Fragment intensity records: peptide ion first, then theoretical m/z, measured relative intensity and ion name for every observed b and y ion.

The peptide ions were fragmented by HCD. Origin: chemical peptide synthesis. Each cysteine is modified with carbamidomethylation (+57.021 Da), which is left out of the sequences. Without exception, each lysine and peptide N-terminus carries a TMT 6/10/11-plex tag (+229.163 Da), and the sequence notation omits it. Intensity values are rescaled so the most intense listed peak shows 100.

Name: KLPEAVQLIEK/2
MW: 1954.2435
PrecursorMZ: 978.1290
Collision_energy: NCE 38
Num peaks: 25
376.276 61 y1
499.326 8 b5^2
505.318 36 y2
548.860 8 b6^2
587.428 100 b1
612.889 36 b7^2
618.402 28 y3
669.431 15 b8^2
700.512 48 b2
725.974 3 b9^2
731.486 15 y4
790.495 2 b10^2
859.545 17 y5
926.608 17 b4
958.613 7 y6
997.645 16 b5
1029.651 9 y7
1096.713 14 b6
1158.693 3 y8
1224.772 16 b7
1255.746 31 y9
1337.856 14 b8
1368.830 13 y10
1450.940 7 b9
1579.982 6 b10

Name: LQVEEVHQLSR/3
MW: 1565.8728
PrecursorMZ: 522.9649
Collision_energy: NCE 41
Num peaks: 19
175.119 31 y1
262.151 14 y2
320.680 36 y5^2
343.254 39 b1
370.214 2 y6^2
375.235 33 y3
471.313 100 b2
503.294 78 y4
532.801 3 b7^2
570.381 53 b3
596.830 2 b8^2
640.353 58 y5
699.424 70 b4
739.421 14 y6
828.466 74 b5
868.464 12 y7
927.535 14 b6
997.506 10 y8
1096.575 4 y9

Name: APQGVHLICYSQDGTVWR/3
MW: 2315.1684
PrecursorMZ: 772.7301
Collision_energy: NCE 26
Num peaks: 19
175.119 5 y1
410.237 100 b6^2
466.779 75 b7^2
523.321 40 b8^2
583.340 5 b4
603.337 25 b9^2
618.336 20 y5
682.409 30 b5
684.868 10 b10^2
733.363 5 y6
817.891 10 y13^2
819.467 10 b6
849.927 15 b13^2
861.421 5 y7
948.453 20 y8
1111.517 15 y9
1271.547 35 y10
1384.631 20 y11
1497.715 5 y12

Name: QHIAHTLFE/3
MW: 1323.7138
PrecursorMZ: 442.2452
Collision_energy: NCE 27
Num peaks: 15
120.081 86 immonium F
148.060 46 y1
248.147 6 b2^2
295.129 51 y2
304.690 3 b3^2
340.208 3 b4^2
358.229 5 b1
408.738 51 b5^2
459.261 100 b6^2
495.288 20 b2
515.803 52 b7^2
589.338 22 b8^2
608.372 17 b3
679.409 42 b4
816.468 3 b5

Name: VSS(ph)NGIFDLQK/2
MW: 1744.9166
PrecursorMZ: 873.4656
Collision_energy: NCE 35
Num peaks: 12
329.239 77 b1
376.276 100 y1
416.271 27 b2
504.334 34 y2
617.418 96 y3
732.445 26 y4
754.333 3 b5
867.417 9 b6
879.514 39 y5
992.598 5 y6
1129.513 12 b8
1163.662 17 y8

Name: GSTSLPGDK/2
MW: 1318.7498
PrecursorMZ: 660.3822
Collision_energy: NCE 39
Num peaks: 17
287.192 10 b1
323.192 1 y4^2
374.224 12 b2
376.276 75 y1
475.271 14 b3
491.303 4 y2
548.324 5 y3
562.303 56 b4
645.377 100 y4
675.387 51 b5
758.461 7 y5
772.440 2 b6
829.462 2 b7
845.493 7 y6
944.489 20 b8
946.541 3 y7
1033.573 2 y8

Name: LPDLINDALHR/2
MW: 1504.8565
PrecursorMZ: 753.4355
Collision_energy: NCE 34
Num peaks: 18
175.119 27 y1
312.178 4 y2
343.254 100 b1
496.299 49 y4
555.334 26 b3
582.312 4 y10^2
611.326 2 y5
668.418 4 b4
725.369 6 y6
781.502 5 b5
838.453 6 y7
951.537 33 y8
1010.572 24 b7
1066.564 5 y9
1081.609 4 b8
1163.617 97 y10
1194.693 7 b9
1331.752 6 b10

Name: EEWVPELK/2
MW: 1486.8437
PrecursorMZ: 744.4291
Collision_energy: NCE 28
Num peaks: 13
359.213 14 b1
376.276 15 y1
488.255 27 b2
489.360 17 y2
618.402 3 y3
674.335 31 b3
715.455 100 y4
773.403 76 b4
814.524 14 y5
999.498 9 b6
1000.603 8 y6
1112.583 4 b7
1129.646 5 y7

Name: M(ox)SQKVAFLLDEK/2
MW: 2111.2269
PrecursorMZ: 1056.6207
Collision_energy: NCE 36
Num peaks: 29
376.276 39 y1
377.206 6 b1
464.238 2 b2
505.318 100 y2
560.333 2 b6^2
592.296 3 b3
620.345 23 y3
633.868 3 b7^2
690.410 3 b8^2
733.429 18 y4
746.952 1 b9^2
760.976 6 y9^2
804.465 3 b10^2
825.006 12 y10^2
846.513 18 y5
868.522 17 y11^2
949.554 6 b4
993.582 18 y6
1048.623 10 b5
1064.619 29 y7
1119.660 4 b6
1163.687 16 y8
1266.728 4 b7
1379.812 3 b8
1492.896 2 b9
1520.945 3 y9
1607.923 5 b10
1649.004 1 y10
1736.036 3 y11

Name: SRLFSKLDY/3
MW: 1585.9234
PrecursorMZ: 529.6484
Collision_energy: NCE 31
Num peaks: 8
182.081 67 y1
237.155 33 b2^2
297.108 33 y2
703.432 100 b8^2
767.450 17 y4
854.482 33 y5
1001.551 17 y6
1114.635 17 y7